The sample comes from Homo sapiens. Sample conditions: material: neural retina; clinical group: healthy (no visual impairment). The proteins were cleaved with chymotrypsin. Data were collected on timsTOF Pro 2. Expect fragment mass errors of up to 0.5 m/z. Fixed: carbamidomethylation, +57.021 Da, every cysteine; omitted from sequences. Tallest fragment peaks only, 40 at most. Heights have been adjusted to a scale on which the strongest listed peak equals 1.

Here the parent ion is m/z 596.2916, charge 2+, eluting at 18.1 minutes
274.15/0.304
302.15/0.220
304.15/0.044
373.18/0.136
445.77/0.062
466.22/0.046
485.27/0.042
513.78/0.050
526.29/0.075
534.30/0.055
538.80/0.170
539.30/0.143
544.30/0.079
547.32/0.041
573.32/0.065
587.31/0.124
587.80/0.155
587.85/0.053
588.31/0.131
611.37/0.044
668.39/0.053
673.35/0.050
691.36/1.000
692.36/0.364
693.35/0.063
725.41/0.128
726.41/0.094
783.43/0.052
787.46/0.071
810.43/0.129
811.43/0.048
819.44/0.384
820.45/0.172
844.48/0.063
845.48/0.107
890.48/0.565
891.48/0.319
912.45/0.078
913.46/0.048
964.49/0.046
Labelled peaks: y5 = 466.22; y7 = 691.36; y8 = 819.44; y9 = 890.48; y9^2 = 445.77; y10^2 = 538.80; b2 = 302.15; b3 = 373.18; b6 = 726.41; b7 = 783.43; b8 = 912.45; b9^2 = 485.27; b10^2 = 513.78; y7-18 = 673.35; a2 = 274.15; precursor-18^2 = 587.31; y7 13C = 692.36; y8 13C = 820.45; y9 13C = 891.48; b8 13C = 913.46
Shortlist:
1. DWAKPKGEGGF (0.99)
Modified residues: none; Chemical formula: C55H78N14O16; Intensity explained: 73%; Protein match: Nucleolin (NCL, P19338); Position in protein: 643-653; Taxon: Homo sapiens; Residues whose order the peaks leave open: P5-K6